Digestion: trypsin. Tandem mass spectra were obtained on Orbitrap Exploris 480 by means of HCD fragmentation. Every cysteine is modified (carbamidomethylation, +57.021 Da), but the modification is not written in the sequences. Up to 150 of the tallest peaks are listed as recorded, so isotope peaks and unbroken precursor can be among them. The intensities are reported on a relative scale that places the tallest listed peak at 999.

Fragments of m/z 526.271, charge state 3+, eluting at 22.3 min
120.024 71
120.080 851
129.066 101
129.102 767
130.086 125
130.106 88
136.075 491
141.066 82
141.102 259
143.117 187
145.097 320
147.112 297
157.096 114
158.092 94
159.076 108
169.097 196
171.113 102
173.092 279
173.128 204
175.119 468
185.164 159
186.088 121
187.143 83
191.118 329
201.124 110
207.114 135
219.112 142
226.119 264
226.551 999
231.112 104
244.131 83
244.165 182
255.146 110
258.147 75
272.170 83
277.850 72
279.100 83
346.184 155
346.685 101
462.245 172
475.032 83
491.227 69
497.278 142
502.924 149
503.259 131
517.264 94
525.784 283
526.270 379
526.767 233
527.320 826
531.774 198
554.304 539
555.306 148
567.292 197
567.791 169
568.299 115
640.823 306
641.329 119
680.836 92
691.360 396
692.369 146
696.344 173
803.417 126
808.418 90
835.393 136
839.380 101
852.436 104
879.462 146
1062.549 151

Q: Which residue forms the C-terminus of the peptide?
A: It is arginine (R).

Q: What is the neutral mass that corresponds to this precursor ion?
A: The neutral mass is 1575.791 Da, from (m/z − 1.00728) × 3.

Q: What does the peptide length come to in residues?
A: It has 16 residues.

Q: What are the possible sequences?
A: APQFAGGGTVHGPQPR
Confidence: 99%

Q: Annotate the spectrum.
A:
- 120.080: imm. F
- 141.102: a2
- 158.092: y1-NH3
- 169.097: b2
- 175.119: y1
- 186.088: int. AGG
- 255.146: y2-NH3
- 272.170: y2
- 346.184: y6++
- 346.685: y6++ iso1
- 497.278: y4
- 526.270: precursor+++
- 531.774: y11++
- 554.304: y5
- 555.306: y5 iso1
- 567.292: y12++
- 567.791: y12++ iso1
- 640.823: y13++
- 641.329: y13++ iso1
- 691.360: y6
- 692.369: y6 iso1
- 696.344: y14-NH3++
- 1062.549: y11

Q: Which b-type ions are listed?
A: b2.

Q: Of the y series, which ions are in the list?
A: y1, y2, y4, y5, y6, y11, y12 and y13.